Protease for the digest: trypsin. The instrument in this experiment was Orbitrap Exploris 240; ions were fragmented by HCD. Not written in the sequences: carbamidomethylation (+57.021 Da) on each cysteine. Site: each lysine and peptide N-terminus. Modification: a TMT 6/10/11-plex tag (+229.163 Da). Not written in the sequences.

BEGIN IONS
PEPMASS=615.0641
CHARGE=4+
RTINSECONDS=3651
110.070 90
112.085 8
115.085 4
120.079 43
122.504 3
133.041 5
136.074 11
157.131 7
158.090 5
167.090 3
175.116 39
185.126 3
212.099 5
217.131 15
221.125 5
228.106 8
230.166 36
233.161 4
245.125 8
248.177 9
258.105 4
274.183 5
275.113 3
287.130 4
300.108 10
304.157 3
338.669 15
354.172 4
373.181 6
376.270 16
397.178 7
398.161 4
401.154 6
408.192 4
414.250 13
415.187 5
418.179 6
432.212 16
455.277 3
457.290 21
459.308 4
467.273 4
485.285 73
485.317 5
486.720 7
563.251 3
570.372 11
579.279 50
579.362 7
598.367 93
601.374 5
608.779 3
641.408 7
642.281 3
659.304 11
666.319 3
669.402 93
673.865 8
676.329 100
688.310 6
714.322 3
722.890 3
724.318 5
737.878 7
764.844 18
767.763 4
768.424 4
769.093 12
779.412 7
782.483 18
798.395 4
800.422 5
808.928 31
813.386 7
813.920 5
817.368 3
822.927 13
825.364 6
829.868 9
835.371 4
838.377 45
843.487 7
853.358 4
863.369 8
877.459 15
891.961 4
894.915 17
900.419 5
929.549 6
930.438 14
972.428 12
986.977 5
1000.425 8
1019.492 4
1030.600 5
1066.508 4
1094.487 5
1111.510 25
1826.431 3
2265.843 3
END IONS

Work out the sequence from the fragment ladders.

The precursor ion (m/z 615.0641, charge 4+) has a neutral mass of 2456.227 Da.

Stepping through the y ions from the C-terminus, beginning from water plus a proton (19.018):
y1 175.116: +156.098 = R
y2 304.157: +129.041 = E
y3 432.212: +128.055 = Q
y4 579.279: +147.067 = F
y5 676.329: +97.050 = P
y6 813.386: +137.057 = H
y7 900.419: +87.033 = S
y9 1111.510: +211.091 = possibly N + P (order not shown)
Mass difference, last y ion to MH+: 1345.72 = an unread stretch

b series from the N-terminal end, starting value H+ (1.007):
b2 414.250: +413.243 = possibly P + S, after taking off the terminal +229.16 (order not shown)
b3 485.285: +71.035 = A
b4 598.367: +113.082 = L/I
b5 669.402: +71.035 = A
b6 782.483: +113.081 = L/I
b7 929.549: +147.066 = F
b8 1030.600: +101.051 = T

b 1030.600 plus y 1111.510 differs from the neutral mass plus two protons by 316.13 = possibly C(+57.02) + R (order not shown)

Combined: <gap 413.243>ALALFT<gap 316.13><gap 211.091>SHPFQER. These steps give only the mass of each gap. L is written for L/I.

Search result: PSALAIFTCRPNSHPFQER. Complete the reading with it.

[TMT6plex]-PS accounts for the 413.243 gap (calc. 413.248).
C[Carbamidomethyl]R accounts for the 316.13 gap (calc. 316.132).
PN accounts for the 211.091 gap (calc. 211.096).
Whole peptide: calculated 2456.259 Da, measured 2456.227.

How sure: near certain
Fragment annotation: 110.070 immonium H, 112.085 immonium R-NH3, 120.079 immonium F, 133.041 immonium C(cam), 157.131 AL-CO internal, 158.090 y1-NH3, 175.116 y1, 185.126 AL internal, 212.099 PN internal, 217.131 PF-CO internal, 230.166 intact tag, 245.125 PF internal, 258.105 QE internal, 287.130 y2-NH3, 304.157 y2, 338.669 y5++, 373.181 PFQ internal, 414.250 b2, 415.187 y3-NH3, 418.179 TCR internal, 432.212 y3, 457.290 a3, 467.273 b3-H2O, 485.285 b3, 570.372 a4, 579.279 y4, 598.367 b4, 641.408 a5, 659.304 y5-NH3, 669.402 b5, 673.865 b10++, 676.329 y5, 714.322 y11++, 764.844 y12++, 779.412 b12++, 782.483 b6, 813.386 y6, 813.920 b13-H2O++, 822.927 b13++, 829.868 y13-NH3++, 838.377 y13++, 894.915 y14++, 900.419 y7, 929.549 b7, 930.438 y15++, 986.977 y16++, 1030.600 b8, 1094.487 y9-NH3, 1111.510 y9